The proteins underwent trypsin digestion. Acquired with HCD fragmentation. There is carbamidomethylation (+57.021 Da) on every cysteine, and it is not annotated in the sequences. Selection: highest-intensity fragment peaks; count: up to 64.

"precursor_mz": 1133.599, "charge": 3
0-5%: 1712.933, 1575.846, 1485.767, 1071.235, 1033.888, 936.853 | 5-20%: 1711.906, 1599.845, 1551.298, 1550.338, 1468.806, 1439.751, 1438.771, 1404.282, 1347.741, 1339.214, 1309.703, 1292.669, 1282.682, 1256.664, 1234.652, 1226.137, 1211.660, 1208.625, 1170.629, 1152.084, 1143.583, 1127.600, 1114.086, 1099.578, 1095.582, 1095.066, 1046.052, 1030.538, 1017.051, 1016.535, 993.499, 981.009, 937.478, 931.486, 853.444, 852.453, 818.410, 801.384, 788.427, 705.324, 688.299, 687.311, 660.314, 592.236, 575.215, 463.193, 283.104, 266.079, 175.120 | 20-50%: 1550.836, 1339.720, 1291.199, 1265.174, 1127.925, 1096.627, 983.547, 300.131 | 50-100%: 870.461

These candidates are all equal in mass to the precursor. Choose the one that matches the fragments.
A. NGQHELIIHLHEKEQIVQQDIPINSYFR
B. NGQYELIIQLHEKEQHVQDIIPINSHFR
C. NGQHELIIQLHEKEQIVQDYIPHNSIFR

It's B: NGQYELIIQLHEKEQHVQDIIPINSHFR.

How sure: 99%
Matched peaks: 175.120 is y1+, 283.104 is b3-NH3+, 300.131 is b3+, 463.193 is b4+, 575.215 is b5-NH3+, 592.236 is b5+, 660.314 is y5+, 687.311 is b6-H2O+, 688.299 is b6-NH3+, 705.324 is b6+, 788.427 is y13++, 801.384 is b7-NH3+, 818.410 is b7+, 852.453 is y14++, 853.444 is y7-NH3+, 870.461 is y7+, 931.486 is b8+, 981.009 is b16++, 983.547 is y8+, 1030.538 is b17++, 1033.888 is y25+++, 1095.582 is y27+++, 1096.627 is y9+, 1114.086 is y18++, 1127.600 is parent-H2O+++, 1127.925 is parent-NH3+++, 1143.583 is b19-NH3++, 1152.084 is b19++, 1170.629 is y19++, 1208.625 is b20++, 1211.660 is y10+, 1226.137 is y20-NH3++, 1234.652 is y20++, 1256.664 is b21-NH3++, 1265.174 is b21++, 1282.682 is y21-NH3++, 1291.199 is y21++, 1292.669 is b11-NH3+, 1309.703 is b11+, 1339.214 is y22-NH3++, 1339.720 is y11+, 1347.741 is y22++, 1404.282 is y23++, 1438.771 is y12+, 1468.806 is y24++, 1550.338 is y25++, 1550.836 is y25++ 13C, 1575.846 is y13+